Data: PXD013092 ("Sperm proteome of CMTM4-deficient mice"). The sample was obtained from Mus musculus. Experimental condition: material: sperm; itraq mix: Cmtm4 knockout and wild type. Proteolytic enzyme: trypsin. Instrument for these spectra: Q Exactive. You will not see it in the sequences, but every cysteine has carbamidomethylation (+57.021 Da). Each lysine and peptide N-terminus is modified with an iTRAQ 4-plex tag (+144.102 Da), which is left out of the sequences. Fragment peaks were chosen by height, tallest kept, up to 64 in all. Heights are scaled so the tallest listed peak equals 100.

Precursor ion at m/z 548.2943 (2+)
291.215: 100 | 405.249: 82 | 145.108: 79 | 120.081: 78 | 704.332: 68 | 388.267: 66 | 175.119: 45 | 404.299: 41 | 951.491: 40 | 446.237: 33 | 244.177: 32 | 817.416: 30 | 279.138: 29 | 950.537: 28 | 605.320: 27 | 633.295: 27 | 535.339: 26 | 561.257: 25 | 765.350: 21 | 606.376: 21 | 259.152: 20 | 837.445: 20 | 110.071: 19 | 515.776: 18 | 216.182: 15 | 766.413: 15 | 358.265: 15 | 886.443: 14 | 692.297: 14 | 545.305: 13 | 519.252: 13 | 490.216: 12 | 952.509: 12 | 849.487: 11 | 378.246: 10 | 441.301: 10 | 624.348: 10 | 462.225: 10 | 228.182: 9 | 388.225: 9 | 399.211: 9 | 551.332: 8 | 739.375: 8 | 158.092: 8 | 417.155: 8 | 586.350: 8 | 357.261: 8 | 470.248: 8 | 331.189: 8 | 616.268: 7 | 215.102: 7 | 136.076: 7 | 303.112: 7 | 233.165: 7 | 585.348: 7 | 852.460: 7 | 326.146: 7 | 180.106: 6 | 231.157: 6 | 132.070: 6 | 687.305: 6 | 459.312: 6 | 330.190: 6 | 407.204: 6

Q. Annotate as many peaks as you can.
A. 145.11 = whole tag; 231.16 = a1; 259.15 = b1; 291.22 = y1; 303.11 = internal ACA; 330.19 = b2; 404.30 = y2; 462.23 = a3; 490.22 = b3; 535.34 = y3; 561.26 = b4; 606.38 = y4; 692.30 = b5; 766.41 = y5; 837.45 = y6

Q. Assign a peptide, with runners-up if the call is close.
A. NACAMLK [high]

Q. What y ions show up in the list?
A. y1, y2, y3, y4, y5 and y6.

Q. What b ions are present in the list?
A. b1, b2, b3, b4 and b5.

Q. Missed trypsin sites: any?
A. None were missed.